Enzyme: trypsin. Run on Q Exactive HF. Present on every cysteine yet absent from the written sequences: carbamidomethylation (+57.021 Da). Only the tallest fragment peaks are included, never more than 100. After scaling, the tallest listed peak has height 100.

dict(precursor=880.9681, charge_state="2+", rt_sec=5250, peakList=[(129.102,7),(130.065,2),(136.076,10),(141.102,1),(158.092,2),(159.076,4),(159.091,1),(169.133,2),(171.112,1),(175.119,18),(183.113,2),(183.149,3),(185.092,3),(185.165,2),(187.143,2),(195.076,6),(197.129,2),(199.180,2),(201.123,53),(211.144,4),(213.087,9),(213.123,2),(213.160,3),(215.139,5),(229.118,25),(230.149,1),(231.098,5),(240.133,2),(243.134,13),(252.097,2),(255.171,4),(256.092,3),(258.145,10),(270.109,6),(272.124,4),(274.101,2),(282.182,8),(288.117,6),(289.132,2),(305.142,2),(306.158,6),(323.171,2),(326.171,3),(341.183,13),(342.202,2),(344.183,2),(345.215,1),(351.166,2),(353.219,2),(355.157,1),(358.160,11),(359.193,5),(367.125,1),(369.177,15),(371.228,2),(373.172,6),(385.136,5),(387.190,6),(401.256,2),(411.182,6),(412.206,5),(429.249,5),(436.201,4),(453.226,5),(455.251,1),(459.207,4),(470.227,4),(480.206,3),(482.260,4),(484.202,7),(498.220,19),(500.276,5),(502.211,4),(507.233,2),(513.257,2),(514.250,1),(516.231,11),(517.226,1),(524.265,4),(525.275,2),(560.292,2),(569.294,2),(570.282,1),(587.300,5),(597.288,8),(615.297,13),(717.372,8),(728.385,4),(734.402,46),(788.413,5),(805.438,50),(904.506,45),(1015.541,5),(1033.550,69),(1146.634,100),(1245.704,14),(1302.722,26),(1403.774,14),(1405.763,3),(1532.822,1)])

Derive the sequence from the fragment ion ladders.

Converting the precursor at m/z 880.9681 (2+) to neutral mass gives 1759.922 Da.

y-ion series, C-terminus onward, starting at 19.018 (water plus a proton):
y1 175.119: +156.101 = R
y2 306.158: +131.039 = M
y3 453.226: +147.068 = F
y4 524.265: +71.039 = A
y6 734.402: +210.137 = possibly L/I + P
y7 805.438: +71.036 = A
y8 904.506: +99.068 = V
y9 1033.550: +129.044 = E
y10 1146.634: +113.084 = L/I
y11 1245.704: +99.070 = V
y12 1302.722: +57.018 = G
y13 1403.774: +101.052 = T
y14 1532.822: +129.048 = E
MH+ - last y ion: 228.11 = possibly D + L/I, or E + V, or M + P

b-ion series, N-terminus onward, starting at 1.007 (a proton):
b2 229.118: +228.111 = possibly D + L/I, or E + V, or M + P
b3 358.160: +129.042 = E
b4 459.207: +101.047 = T
b5 516.231: +57.024 = G
b6 615.297: +99.066 = V
b7 728.385: +113.088 = L/I

Result: <228.111>ETGVLEVA<210.137>AFMR, incomplete where a mass is shown. I and L are not distinguished.

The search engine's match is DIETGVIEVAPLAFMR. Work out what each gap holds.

DI weighs 228.111, for the gap of 228.111.
PL weighs 210.137, for the gap of 210.137.
Its calculated mass is 1759.918 Da, and the precursor gives 1759.922.

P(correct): 0.99
Peaks accounted for:
158.09,y1-NH3+
159.08,internal TG
171.11,internal VA
175.12,y1+
183.15,internal PL-CO
185.17,internal VI-CO
201.12,a2+
211.14,internal PL
213.09,internal ET-H2O
213.16,internal VI
215.14,internal IE-CO
229.12,b2+
231.10,internal ET
240.13,internal TGV-H2O
243.13,internal IE
258.15,internal TGV
270.11,internal ETG-H2O
282.18,internal APL
288.12,internal ETG
289.13,y2-NH3+
306.16,y2+
326.17,internal IET-H2O
342.20,internal VIE
344.18,internal IET
353.22,internal APLA
358.16,b3+
371.23,internal TGVI
387.19,internal ETGV
429.25,internal PLAF
436.20,y3-NH3+
453.23,y3+
459.21,b4+
498.22,b5-H2O+
507.23,y4-NH3+
516.23,b5+
524.27,y4+
560.29,internal PLAFM
587.30,a6+
597.29,b6-H2O+
615.30,b6+
717.37,y6-NH3+
728.39,b7+
734.40,y6+
788.41,y7-NH3+
805.44,y7+
904.51,y8+
1015.54,y9-H2O+
1033.55,y9+
1146.63,y10+
1245.70,y11+
1302.72,y12+
1403.77,y13+
1532.82,y14+